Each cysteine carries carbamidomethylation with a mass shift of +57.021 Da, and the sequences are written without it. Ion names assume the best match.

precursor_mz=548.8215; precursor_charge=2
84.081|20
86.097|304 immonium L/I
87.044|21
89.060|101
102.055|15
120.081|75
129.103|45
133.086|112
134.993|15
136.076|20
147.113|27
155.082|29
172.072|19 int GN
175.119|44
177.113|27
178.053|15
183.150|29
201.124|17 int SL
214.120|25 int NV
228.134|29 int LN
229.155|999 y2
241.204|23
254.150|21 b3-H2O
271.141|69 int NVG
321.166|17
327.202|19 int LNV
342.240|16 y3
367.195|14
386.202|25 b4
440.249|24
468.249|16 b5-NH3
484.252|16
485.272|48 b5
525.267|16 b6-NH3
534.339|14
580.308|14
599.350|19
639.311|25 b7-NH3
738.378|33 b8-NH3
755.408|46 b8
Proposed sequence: ASLNVGNVLPL
Confidence in the match: 0.80
Other possibilities: something unlisted (prob. 0.20)

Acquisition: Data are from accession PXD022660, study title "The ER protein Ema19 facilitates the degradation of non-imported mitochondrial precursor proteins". Species in the dataset: Chlamydomonas reinhardtii and Saccharomyces cerevisiae. The sample: material: cell lysate; medium: full medium with 2% glucose; extract: GFP-Trap co-immunoprecipitation, on-bead tryptic digest. Digestion of the proteins employed trypsin. Acquisition was done on Q Exactive HF. Note that fragments of known charge are reported as if singly charged.